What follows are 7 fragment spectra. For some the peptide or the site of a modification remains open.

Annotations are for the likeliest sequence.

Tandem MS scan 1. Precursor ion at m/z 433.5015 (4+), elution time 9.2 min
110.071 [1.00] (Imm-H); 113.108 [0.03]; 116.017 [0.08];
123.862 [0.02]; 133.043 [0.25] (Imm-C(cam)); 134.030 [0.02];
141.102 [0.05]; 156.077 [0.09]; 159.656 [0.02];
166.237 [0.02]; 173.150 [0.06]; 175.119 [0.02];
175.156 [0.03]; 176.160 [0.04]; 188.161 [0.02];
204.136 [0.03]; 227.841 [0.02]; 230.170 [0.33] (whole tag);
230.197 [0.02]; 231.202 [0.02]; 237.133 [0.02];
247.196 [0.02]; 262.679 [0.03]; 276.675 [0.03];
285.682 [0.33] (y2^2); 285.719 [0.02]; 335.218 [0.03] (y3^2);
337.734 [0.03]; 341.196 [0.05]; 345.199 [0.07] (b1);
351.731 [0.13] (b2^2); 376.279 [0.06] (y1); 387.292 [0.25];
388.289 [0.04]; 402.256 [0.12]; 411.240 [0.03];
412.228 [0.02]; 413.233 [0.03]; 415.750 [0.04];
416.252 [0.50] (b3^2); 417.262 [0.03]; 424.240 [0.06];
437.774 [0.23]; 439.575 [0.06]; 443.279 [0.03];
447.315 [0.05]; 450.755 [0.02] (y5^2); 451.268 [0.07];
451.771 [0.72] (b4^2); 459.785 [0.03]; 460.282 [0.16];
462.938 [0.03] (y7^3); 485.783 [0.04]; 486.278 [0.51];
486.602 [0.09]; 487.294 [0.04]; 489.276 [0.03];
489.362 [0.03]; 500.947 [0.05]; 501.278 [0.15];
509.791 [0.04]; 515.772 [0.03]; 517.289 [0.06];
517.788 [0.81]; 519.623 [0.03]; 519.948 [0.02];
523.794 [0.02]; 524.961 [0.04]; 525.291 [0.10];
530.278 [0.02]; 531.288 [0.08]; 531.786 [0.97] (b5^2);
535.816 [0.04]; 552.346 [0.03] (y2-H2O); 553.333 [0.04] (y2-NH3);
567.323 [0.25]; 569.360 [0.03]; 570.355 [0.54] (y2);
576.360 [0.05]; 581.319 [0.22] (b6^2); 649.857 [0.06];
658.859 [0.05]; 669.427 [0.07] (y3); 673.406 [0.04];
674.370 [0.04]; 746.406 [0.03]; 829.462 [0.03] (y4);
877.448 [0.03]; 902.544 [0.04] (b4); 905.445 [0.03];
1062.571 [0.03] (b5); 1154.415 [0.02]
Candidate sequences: {"(+229.16)-DK(+229.16)EAC(+57.02)VH(+57.02)K(+229.16)": "90%"}
Precursor error: +0.9 ppm | Precursor neutral mass: 1729.977 Da

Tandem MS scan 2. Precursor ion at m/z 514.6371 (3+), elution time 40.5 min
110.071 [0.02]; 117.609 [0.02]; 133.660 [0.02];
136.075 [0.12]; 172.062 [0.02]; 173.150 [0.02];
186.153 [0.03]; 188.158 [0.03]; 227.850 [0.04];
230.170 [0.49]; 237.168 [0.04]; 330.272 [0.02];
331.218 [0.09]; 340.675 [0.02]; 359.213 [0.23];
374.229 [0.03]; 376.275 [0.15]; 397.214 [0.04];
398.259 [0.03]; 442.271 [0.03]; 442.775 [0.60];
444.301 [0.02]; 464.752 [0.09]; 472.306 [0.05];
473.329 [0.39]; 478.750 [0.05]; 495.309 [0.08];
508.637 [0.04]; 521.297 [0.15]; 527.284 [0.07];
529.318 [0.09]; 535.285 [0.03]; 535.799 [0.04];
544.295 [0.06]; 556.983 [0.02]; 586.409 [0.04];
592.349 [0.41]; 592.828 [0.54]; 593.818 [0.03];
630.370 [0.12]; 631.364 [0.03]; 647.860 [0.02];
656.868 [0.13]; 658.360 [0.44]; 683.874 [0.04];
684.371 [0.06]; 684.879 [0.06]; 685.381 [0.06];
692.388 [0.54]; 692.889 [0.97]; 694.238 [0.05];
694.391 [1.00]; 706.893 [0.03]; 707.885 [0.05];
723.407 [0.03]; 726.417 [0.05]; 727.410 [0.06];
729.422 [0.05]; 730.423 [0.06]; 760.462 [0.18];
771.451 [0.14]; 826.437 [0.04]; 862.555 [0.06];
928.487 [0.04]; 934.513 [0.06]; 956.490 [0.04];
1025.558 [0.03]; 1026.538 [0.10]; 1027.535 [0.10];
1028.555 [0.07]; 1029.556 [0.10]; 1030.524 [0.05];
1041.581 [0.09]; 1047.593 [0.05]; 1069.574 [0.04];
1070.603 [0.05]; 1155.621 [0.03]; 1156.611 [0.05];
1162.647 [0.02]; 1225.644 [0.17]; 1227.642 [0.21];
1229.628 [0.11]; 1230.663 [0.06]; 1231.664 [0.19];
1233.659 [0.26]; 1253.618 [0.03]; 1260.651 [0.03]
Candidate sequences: unassigned
Precursor neutral mass: 1540.889 Da

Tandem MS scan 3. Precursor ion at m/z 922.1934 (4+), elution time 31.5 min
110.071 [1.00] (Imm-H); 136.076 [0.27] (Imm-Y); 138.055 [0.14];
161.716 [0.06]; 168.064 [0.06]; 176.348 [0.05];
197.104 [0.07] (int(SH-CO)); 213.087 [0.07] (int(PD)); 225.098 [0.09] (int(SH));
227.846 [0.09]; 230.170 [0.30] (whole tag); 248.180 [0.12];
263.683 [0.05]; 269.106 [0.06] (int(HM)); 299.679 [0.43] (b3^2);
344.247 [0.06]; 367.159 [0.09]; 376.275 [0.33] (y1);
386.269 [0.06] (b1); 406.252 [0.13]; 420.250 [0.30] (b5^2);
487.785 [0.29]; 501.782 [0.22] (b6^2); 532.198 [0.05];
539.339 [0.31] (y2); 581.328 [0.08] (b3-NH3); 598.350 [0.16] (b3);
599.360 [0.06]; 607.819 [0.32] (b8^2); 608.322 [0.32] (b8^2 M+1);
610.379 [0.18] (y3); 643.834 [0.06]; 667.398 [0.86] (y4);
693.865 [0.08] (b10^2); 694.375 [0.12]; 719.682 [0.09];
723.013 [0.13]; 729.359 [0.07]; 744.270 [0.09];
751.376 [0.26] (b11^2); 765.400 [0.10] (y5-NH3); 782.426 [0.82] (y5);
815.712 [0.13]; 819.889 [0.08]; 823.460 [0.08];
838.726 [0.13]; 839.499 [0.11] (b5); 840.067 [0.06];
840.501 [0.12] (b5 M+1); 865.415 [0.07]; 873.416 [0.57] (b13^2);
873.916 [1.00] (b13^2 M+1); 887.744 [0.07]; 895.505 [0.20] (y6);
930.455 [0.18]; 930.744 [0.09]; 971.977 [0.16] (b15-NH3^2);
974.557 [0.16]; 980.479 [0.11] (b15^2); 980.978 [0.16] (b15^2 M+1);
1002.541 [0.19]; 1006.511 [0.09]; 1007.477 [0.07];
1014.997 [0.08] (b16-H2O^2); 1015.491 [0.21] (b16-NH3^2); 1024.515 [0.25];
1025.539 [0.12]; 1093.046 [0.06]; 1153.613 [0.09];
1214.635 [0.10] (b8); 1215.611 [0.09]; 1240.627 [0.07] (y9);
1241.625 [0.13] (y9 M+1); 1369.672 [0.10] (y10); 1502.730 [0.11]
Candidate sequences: {"(+229.16)-RPDIQYPDATDEDITSHMESEELN(+0.98)GAYK(+229.16) at M+2": "90%"}
Precursor neutral mass: 3684.744 Da (M+2 peak)

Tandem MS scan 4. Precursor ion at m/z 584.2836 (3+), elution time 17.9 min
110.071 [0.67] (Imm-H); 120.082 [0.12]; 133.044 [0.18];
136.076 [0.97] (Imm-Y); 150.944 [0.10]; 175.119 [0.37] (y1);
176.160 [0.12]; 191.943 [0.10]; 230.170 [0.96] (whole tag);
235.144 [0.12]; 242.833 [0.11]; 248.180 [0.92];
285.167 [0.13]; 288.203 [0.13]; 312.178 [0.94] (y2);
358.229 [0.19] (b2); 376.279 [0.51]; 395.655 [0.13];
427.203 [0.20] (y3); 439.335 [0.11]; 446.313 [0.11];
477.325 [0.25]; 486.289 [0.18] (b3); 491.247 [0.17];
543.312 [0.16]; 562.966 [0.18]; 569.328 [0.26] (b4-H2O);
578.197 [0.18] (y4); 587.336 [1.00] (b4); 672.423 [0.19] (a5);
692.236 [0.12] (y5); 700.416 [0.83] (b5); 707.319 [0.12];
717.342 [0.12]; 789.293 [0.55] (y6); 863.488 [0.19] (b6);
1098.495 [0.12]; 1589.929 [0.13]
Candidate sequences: {"(+229.16)-GAQTLYVPNC(+47.98)DHR": "90%"}
Precursor error: -1.0 ppm | Precursor neutral mass: 1749.829 Da

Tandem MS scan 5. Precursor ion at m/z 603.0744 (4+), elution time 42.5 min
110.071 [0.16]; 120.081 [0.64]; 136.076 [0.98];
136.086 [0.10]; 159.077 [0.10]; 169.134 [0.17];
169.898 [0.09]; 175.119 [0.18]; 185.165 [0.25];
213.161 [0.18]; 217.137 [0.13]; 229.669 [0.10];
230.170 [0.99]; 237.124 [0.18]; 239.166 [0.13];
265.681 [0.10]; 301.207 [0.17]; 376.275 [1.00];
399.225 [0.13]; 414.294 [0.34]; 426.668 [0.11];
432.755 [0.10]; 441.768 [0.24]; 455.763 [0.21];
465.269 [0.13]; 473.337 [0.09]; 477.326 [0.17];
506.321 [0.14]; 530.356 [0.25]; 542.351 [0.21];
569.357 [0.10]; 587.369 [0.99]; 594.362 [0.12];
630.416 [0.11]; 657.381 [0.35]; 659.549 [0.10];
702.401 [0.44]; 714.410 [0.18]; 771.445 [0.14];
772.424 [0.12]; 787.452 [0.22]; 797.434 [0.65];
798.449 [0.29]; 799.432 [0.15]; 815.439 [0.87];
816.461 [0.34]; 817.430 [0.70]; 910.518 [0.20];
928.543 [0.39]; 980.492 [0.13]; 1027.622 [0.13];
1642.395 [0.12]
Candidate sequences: not identified
Precursor neutral mass: 2408.268 Da

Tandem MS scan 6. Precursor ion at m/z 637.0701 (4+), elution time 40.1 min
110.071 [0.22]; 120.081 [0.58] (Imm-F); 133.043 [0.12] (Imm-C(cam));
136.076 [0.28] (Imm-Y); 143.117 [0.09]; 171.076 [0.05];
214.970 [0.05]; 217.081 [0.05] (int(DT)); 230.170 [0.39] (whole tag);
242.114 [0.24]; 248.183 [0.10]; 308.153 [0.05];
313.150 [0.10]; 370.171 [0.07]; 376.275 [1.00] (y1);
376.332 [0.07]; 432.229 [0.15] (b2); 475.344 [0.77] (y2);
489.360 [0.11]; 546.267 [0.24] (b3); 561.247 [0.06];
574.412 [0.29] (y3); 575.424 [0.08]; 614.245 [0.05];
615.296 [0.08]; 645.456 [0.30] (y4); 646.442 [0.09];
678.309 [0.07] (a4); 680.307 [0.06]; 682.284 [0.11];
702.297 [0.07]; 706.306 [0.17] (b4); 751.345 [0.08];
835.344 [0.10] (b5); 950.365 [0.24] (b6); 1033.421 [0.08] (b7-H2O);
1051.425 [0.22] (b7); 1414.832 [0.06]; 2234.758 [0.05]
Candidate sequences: {"(+229.16)-SDNC(+57.02)EDTPEAGYFAIAVVK(+229.16) at M+1": "90%"}
Precursor neutral mass: 2544.251 Da (M+1 peak)

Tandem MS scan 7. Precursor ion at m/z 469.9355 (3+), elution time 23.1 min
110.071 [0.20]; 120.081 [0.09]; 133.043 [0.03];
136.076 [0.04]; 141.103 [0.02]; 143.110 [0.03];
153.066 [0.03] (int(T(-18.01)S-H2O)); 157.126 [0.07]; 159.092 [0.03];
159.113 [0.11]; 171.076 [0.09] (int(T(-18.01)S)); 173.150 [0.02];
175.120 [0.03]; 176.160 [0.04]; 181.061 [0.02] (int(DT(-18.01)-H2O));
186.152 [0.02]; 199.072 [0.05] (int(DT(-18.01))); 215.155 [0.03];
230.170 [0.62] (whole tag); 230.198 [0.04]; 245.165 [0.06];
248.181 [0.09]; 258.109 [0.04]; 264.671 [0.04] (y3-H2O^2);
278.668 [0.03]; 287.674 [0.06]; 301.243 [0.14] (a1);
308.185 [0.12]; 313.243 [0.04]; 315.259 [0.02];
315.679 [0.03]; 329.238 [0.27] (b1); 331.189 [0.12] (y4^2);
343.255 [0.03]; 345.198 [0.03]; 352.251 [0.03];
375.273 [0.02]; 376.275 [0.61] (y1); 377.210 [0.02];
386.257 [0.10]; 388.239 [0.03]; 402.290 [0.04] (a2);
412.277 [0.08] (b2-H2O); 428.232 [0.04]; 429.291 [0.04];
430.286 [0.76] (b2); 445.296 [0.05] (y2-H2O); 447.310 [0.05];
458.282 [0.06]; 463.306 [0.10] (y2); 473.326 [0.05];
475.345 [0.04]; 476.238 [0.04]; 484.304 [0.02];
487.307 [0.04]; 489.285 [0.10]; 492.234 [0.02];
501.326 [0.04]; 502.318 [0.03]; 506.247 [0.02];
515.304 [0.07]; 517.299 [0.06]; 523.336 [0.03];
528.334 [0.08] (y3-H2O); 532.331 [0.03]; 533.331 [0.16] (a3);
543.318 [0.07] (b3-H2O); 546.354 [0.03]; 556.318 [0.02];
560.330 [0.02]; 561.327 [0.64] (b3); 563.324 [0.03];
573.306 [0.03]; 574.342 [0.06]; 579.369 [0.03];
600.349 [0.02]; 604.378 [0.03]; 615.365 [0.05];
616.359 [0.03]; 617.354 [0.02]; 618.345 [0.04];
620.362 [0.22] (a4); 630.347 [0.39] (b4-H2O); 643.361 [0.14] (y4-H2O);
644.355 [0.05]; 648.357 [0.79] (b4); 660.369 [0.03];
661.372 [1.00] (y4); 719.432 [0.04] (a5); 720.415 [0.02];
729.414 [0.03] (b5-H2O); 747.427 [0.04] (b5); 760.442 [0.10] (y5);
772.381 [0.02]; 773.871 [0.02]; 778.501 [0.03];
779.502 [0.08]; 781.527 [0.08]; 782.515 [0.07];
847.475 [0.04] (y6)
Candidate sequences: {"(+229.16)-VTMSVDT(-18.01)SK(+229.16)": "75%", "(+229.16)-VTMSVDTS(-18.01)K(+229.16)": "10%"}
The peaks do not settle the modification site.
Precursor neutral mass: 1406.785 Da

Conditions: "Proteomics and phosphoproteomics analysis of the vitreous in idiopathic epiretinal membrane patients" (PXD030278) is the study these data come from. The sample comes from Homo sapiens. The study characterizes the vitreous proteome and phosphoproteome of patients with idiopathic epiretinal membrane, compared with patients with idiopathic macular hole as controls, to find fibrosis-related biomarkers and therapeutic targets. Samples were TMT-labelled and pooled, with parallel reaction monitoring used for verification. Proteolysis: trypsin. Spectra from Orbitrap Exploris 480, fragmentation method HCD.